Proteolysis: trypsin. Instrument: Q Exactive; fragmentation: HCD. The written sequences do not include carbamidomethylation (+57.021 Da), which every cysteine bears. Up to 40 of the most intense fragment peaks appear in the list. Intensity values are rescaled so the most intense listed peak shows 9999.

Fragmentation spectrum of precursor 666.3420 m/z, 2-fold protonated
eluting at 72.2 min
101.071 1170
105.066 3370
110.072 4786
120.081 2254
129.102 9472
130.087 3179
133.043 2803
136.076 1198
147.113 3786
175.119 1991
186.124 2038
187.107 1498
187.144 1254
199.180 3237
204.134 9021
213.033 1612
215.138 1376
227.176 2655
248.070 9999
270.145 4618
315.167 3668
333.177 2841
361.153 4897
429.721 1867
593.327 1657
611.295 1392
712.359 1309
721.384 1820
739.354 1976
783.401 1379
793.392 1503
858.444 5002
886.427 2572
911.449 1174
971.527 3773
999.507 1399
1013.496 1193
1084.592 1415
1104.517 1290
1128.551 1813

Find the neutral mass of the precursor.
1330.669 Da; that is (m/z − 1.00728) times 2.

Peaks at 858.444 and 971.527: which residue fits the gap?
With a residue mass of 113.084, leucine or isoleucine (L/I) matches the gap of 113.083.

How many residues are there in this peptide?
11 residues long.

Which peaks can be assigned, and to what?
101.071 is immonium Q, 110.072 is immonium H, 120.081 is immonium F, 129.102 is y1-H2O, 130.087 is y1-NH3, 133.043 is immonium C(cam), 147.113 is y1, 186.124 is y2-H2O, 187.107 is y2-NH3, 199.180 is internal IL-CO, 204.134 is y2, 227.176 is internal IL, 248.070 is b2, 315.167 is y3-H2O, 333.177 is y3, 361.153 is b3, 429.721 is y7^2+, 593.327 is y5, 611.295 is b5, 721.384 is y6, 739.354 is b6, 858.444 is y7, 886.427 is b7, 971.527 is y8, 999.507 is b8, 1128.551 is b9

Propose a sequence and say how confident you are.
  SCILHQFIEGK	secure

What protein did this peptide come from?
small monomeric GTPase (NEMVEDRAFT_v1g236786, A7RZT6), residues 22 to 32.

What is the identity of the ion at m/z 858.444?
Peak at m/z 858.444, assigned y7: the last 7 residues (HQFIEGK), charge 1+.

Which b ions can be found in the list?
b2, b3, b5, b6, b7, b8 and b9.

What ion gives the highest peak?
Peak at m/z 248.070, assigned b2: the first 2 residues (SC), charge 1+.